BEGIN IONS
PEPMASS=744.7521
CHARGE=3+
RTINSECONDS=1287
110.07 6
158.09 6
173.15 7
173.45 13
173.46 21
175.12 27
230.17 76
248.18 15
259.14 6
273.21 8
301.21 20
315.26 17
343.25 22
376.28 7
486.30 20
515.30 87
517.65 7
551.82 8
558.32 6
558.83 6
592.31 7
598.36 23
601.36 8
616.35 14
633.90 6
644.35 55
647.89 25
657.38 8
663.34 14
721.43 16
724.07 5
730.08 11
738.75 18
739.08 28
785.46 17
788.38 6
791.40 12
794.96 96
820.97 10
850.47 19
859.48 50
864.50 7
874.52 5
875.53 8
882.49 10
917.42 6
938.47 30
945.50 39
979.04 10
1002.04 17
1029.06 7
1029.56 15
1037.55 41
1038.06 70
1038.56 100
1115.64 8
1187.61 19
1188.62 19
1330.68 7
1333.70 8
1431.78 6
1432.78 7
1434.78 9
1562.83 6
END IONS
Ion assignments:
mz,ion
158.09,y1-NH3
175.12,y1
230.17,whole tag
259.14,y2-NH3
315.26,a1
343.25,b1
515.30,b3
592.31,y5
598.36,b7^2
616.35,a4
644.35,b4
647.89,b8^2
663.34,y6
721.43,b9^2
738.75,prec-H2O^3
739.08,prec-NH3^3
785.46,b10^2
791.40,y7
794.96,y12^2
820.97,b11^2
850.47,y13-H2O^2
859.48,y13^2
864.50,b12^2
938.47,y8
945.50,y15^2
979.04,b14^2
Putative peptide: (tmt)-IGDEPPK(tmt)VFQASTQTR
Probability correct: 99%
Error: +1.3 ppm
Matched intensity: 57%
From protein: Myeloid leukemia factor 1 (MLF1, P58340)
Protein's organism: Homo sapiens

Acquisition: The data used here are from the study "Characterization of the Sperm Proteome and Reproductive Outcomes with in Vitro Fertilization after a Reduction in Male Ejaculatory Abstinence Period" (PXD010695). In terms of species, the sample is from Homo sapiens. Sample conditions: material: sperm from semen; clinical group: normal. Cleaved with trypsin. The spectra come from Orbitrap Fusion, and fragmentation was by HCD.